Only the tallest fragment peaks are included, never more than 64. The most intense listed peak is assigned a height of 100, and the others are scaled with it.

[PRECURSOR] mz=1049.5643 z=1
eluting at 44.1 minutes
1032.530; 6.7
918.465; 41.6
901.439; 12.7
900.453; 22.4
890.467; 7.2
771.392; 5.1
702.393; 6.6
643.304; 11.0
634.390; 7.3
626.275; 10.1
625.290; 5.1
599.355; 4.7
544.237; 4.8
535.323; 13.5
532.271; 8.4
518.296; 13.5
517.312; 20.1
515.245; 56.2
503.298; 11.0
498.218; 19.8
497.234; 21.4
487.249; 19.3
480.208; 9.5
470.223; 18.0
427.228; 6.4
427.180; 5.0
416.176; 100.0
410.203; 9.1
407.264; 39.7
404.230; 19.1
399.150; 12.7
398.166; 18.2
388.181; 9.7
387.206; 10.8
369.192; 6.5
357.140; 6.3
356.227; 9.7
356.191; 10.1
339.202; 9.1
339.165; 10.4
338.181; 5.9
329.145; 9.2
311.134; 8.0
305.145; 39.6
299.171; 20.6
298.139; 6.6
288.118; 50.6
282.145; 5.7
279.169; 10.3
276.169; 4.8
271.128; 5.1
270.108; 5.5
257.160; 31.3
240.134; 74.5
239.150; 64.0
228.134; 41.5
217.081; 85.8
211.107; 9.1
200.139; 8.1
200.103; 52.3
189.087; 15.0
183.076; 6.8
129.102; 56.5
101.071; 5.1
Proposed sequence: SEAQVQKFL [very strong, 99%]
Molecular formula: C47H76N12O15 | Theoretical neutral mass: 1048.5553 Da | Error: +1.6 ppm | Share of listed intensity explained: 69% | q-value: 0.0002 | Source protein: Protein PRRC2C (PRRC2C, Q9Y520) | Location: 867-875 | Neutral mass: 1048.557 Da | Residues whose order the peaks leave open: S1-E2
Labelled peaks:
1032.530; 6.7 precursor-NH3
918.465; 41.6 b8
901.439; 12.7 b8-NH3
900.453; 22.4 b8-H2O
890.467; 7.2 a8
771.392; 5.1 b7
702.393; 6.6 none
643.304; 11.0 b6
634.390; 7.3 y5
626.275; 10.1 b6-NH3
625.290; 5.1 b6-H2O
599.355; 4.7 none
544.237; 4.8 none
535.323; 13.5 y4
532.271; 8.4 none
518.296; 13.5 y4-NH3
517.312; 20.1 y4-H2O
515.245; 56.2 b5
503.298; 11.0 int(VQKF)
498.218; 19.8 b5-NH3
497.234; 21.4 b5-H2O
487.249; 19.3 a5
480.208; 9.5 none
470.223; 18.0 none
427.228; 6.4 int(AQVQ)
427.180; 5.0 none
416.176; 100.0 b4
410.203; 9.1 none
407.264; 39.7 y3
404.230; 19.1 int(QKF)
399.150; 12.7 b4-NH3
398.166; 18.2 b4-H2O
388.181; 9.7 a4
387.206; 10.8 none
369.192; 6.5 none
357.140; 6.3 none
356.227; 9.7 int(VQK)
356.191; 10.1 int(QVQ)
339.202; 9.1 none
339.165; 10.4 none
338.181; 5.9 none
329.145; 9.2 int(EAQ)
311.134; 8.0 int(EAQ-H2O)
305.145; 39.6 none
299.171; 20.6 int(AQV)
298.139; 6.6 none
288.118; 50.6 b3
282.145; 5.7 none
279.169; 10.3 y2
276.169; 4.8 int(KF)
271.128; 5.1 none
270.108; 5.5 none
257.160; 31.3 int(QK)
240.134; 74.5 none
239.150; 64.0 none
228.134; 41.5 int(QV)
217.081; 85.8 b2
211.107; 9.1 none
200.139; 8.1 int(QV-CO)
200.103; 52.3 int(AQ)
189.087; 15.0 a2
183.076; 6.8 none
129.102; 56.5 none
101.071; 5.1 immonium Q

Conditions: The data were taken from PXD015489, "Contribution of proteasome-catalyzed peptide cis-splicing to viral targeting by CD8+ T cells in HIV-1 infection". Source organism: Homo sapiens. Sample details: strain: C8166; material: T cell line cells; treatment: uninfected; extract: HLA class I-bound peptides (W6/32 immunoprecipitation). Protease treatment was omitted before the peptides were measured. The instrument was Orbitrap Fusion Lumos.